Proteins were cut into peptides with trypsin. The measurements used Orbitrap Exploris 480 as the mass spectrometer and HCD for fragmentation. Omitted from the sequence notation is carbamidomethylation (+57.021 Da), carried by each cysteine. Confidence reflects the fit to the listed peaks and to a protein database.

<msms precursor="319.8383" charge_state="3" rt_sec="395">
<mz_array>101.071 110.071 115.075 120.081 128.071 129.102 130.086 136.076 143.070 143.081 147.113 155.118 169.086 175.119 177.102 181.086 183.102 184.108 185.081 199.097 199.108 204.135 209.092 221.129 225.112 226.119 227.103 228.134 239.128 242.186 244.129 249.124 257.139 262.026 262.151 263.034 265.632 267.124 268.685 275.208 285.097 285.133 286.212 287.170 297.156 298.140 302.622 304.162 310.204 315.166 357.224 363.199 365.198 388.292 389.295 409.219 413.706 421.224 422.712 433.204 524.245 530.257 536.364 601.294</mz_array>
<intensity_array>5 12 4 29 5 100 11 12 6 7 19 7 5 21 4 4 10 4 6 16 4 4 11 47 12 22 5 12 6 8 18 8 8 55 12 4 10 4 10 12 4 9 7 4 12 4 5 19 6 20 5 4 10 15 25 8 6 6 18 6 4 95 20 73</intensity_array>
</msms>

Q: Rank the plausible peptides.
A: IDKAPEER (99%)

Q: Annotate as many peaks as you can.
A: 175.119 [y1] | 265.632 [y4++] | 298.140 [internal APE] | 304.162 [y2] | 315.166 [internal DKA] | 365.198 [y6++] | 413.706 [y7-H2O++] | 422.712 [y7++] | 433.204 [y3] | 530.257 [y4] | 601.294 [y5]

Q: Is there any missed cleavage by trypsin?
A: No cut occurred after K3, so the count is 1.

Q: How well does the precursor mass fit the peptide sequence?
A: The deviation from the calculated m/z of 319.8382 is +0.4 ppm.